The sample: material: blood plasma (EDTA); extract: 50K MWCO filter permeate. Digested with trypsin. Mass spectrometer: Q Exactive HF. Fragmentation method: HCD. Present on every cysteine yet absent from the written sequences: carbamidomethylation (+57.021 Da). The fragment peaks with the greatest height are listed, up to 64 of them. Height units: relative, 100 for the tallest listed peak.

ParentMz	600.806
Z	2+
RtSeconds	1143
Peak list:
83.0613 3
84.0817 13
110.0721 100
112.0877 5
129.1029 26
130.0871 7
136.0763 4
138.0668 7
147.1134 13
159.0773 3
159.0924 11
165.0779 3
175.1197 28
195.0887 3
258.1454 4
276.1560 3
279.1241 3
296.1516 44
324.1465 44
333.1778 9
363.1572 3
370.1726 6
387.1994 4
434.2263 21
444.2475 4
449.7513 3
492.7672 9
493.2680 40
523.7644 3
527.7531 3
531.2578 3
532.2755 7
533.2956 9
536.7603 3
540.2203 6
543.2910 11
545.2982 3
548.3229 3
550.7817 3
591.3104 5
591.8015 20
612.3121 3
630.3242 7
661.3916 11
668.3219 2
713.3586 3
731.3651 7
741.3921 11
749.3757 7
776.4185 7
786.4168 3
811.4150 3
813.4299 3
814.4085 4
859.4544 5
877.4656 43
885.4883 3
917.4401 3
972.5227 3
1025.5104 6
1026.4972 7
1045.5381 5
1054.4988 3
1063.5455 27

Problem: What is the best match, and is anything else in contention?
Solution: HWTN(+0.98)KVTGEK
Reliability: 99%

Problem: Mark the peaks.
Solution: immonium H = 110.0721, a_2 = 296.1516, b_2 = 324.1465, y_8 = 877.4656, y_9 = 1063.5455, y_1-18 = 129.1029, y_4 = 434.2263, precursor-18(2+) = 591.8015, y_1 = 147.1134, immonium K-17 = 84.0817, y_6 = 661.3916, immonium W = 159.0924, y_3 = 333.1778, y_5 = 533.2956, y_1-17 = 130.0871, y_9(2+) = 532.2755, a_9 = 1026.4972, y_7 = 776.4185, b_6-18 = 749.3757, b_4 = 540.2203, y_8-18 = 859.4544, y_9-18 = 1045.5381, y_2-18 = 258.1454, internal TN(+0.98)KV = 444.2475, b_9(2+) = 527.7531, y_9-17(2+) = 523.7644, y_2 = 276.1560, b_9 = 1054.4988, internal TG = 159.0773, internal WTN(+0.98)K = 531.2578, b_5 = 668.3219

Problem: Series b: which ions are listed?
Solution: b2, b4, b5 and b9.